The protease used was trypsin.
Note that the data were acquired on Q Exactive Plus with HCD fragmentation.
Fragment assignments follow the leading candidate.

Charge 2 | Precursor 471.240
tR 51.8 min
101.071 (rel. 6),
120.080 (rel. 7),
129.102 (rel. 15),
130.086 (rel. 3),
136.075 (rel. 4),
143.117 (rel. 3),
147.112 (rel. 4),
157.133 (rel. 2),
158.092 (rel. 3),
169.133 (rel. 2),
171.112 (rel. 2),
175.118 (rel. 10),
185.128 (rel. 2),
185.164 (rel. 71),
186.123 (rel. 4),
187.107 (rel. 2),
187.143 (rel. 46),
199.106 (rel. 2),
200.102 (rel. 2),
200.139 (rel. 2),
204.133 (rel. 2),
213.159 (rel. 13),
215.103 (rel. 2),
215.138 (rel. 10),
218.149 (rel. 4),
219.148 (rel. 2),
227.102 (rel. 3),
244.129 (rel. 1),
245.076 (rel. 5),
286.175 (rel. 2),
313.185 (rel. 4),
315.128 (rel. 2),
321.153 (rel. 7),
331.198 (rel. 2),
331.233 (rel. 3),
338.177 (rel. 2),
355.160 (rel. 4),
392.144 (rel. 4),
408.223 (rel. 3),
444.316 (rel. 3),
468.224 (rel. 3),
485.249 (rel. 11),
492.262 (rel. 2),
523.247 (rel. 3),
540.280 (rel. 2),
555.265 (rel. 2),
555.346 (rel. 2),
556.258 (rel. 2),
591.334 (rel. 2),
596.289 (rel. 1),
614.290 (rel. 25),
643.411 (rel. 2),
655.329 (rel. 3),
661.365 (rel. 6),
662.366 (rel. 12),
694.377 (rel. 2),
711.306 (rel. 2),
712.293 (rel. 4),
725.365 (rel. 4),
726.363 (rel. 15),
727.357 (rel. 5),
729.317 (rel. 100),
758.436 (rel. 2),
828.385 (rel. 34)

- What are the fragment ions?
  175.118 y1
338.177 y2
485.249 y3
614.290 y4
729.317 y5
828.385 y6
213.159 b2
158.092 y1-NH3
321.153 y2-NH3
468.224 y3-NH3
711.306 y5-H2O
712.293 y5-NH3
185.164 a2
187.107 int(VD-CO)
215.103 int(VD)
245.076 int(DE)
392.144 int(DEF)
120.080 imm(F)
136.075 imm(Y)

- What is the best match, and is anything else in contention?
  IVDEFYR
Confidence: confident
Probably mixed in: GKPEQLDAQILAK/3 at m/z 470.94, with y1 147.112, b2 186.123, y2 218.149, y3 331.233, y4 444.316, y6 643.411, y7 758.436